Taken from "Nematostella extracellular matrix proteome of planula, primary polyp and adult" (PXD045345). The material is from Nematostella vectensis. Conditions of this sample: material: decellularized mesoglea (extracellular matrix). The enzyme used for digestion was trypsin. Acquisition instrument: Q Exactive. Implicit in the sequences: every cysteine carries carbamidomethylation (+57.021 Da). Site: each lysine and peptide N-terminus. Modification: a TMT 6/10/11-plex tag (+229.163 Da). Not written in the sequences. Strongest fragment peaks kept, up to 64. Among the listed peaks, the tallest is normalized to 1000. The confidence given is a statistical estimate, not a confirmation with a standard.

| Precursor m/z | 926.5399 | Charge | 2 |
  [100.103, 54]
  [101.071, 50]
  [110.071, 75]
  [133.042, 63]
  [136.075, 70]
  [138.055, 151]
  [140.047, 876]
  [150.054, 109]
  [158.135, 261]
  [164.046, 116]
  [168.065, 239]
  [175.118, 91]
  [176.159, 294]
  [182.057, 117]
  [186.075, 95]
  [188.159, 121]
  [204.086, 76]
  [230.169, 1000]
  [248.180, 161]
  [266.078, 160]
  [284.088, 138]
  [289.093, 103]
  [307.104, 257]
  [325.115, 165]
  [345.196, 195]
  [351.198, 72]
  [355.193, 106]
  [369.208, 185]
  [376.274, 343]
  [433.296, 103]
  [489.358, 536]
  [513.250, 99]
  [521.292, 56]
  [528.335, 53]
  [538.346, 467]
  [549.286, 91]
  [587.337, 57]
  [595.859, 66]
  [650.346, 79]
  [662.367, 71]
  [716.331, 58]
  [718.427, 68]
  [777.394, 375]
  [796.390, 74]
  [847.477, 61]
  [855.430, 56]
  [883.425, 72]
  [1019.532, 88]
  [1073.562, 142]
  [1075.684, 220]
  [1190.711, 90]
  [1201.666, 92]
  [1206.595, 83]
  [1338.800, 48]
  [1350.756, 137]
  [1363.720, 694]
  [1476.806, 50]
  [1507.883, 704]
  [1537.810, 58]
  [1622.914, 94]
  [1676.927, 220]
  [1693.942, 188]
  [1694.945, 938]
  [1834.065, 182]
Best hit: DGFIDKNDLK [99%]
Calculated monoisotopic mass: 1851.0710 Da
Intensity explained: 42%
Cleavages seen: 7 of 9
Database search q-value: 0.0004
Protein: EF-hand domain-containing protein (NEMVEDRAFT_v1g184228, A7S0P5)
Neutral mass: 1851.065 Da
Order not shown by the fragments: G2-F3, N7-D8
Fragment matches:
  [100.103, 54] = ?
  [101.071, 50] = ?
  [110.071, 75] = ?
  [133.042, 63] = ?
  [136.075, 70] = ?
  [138.055, 151] = ?
  [140.047, 876] = ?
  [150.054, 109] = ?
  [158.135, 261] = ?
  [164.046, 116] = ?
  [168.065, 239] = ?
  [175.118, 91] = ?
  [176.159, 294] = ?
  [182.057, 117] = ?
  [186.075, 95] = ?
  [188.159, 121] = ?
  [204.086, 76] = ?
  [230.169, 1000] = whole tag
  [248.180, 161] = ?
  [266.078, 160] = ?
  [284.088, 138] = ?
  [289.093, 103] = ?
  [307.104, 257] = ?
  [325.115, 165] = ?
  [345.196, 195] = b(1)
  [351.198, 72] = ?
  [355.193, 106] = ?
  [369.208, 185] = ?
  [376.274, 343] = y(1)
  [433.296, 103] = ?
  [489.358, 536] = y(2)
  [513.250, 99] = ?
  [521.292, 56] = a(3)
  [528.335, 53] = ?
  [538.346, 467] = y(5)++
  [549.286, 91] = b(3)
  [587.337, 57] = DKN internal
  [595.859, 66] = y(6)++
  [650.346, 79] = ?
  [662.367, 71] = b(4)
  [716.331, 58] = ?
  [718.427, 68] = y(4)
  [777.394, 375] = b(5)
  [796.390, 74] = ?
  [847.477, 61] = ?
  [855.430, 56] = ?
  [883.425, 72] = ?
  [1019.532, 88] = ?
  [1073.562, 142] = ?
  [1075.684, 220] = y(5)
  [1190.711, 90] = y(6)
  [1201.666, 92] = ?
  [1206.595, 83] = ?
  [1338.800, 48] = ?
  [1350.756, 137] = ?
  [1363.720, 694] = b(8)
  [1476.806, 50] = b(9)
  [1507.883, 704] = y(9)
  [1537.810, 58] = ?
  [1622.914, 94] = ?
  [1676.927, 220] = ?
  [1693.942, 188] = ?
  [1694.945, 938] = ?
  [1834.065, 182] = ?